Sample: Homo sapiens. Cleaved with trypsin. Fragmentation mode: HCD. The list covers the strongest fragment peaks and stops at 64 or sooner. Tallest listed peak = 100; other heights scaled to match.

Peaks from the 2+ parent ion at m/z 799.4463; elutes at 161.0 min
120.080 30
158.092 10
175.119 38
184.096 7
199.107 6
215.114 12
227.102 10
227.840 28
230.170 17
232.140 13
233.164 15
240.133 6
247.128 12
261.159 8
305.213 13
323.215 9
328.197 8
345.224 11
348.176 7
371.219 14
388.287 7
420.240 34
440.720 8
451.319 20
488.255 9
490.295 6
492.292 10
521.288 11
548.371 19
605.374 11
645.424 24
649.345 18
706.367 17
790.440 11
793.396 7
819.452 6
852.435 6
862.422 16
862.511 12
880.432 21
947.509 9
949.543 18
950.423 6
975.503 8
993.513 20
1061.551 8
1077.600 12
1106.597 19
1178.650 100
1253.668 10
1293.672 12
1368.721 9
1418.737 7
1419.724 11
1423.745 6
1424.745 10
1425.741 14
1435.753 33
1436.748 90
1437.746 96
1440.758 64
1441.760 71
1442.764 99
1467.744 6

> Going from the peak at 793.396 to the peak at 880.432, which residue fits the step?
The gap amounts to 87.036; the matching residue is serine (S) at residue mass 87.032.

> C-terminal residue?
R = arginine.

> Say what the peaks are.
1178.650 = y11 | 175.119 = y1 | 420.240 = b1 | 120.080 = imm. F | 880.432 = b6 | 993.513 = b7 | 1106.597 = b8 | 949.543 = y9 | 649.345 = b3 | 862.422 = b6-18 | 232.140 = y2 | 305.213 = intact tag | 862.511 = y8 | 1077.600 = y10 | 215.114 = y2-17 | 605.374 = y5 | 345.224 = y3 | 790.440 = precursor-18(2+) | 521.288 = b2 | 1253.668 = b9 | 492.292 = y4 | 158.092 = y1-17 | 328.197 = y3-17 | 975.503 = b7-18 | 793.396 = b5 | 852.435 = a6

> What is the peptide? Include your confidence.
[TMTpro]-DTQSGSLLFIGR [secure]

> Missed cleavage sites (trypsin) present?
None.

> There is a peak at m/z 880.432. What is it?
m/z 880.432 = b6; the first 6 residues (DTQSGS), charge 1+.

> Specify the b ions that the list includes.
b1, b2, b3, b5, b6, b7, b8 and b9.

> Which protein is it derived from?
Serpin H1 (SERPINH1, P50454), residues 394 to 405.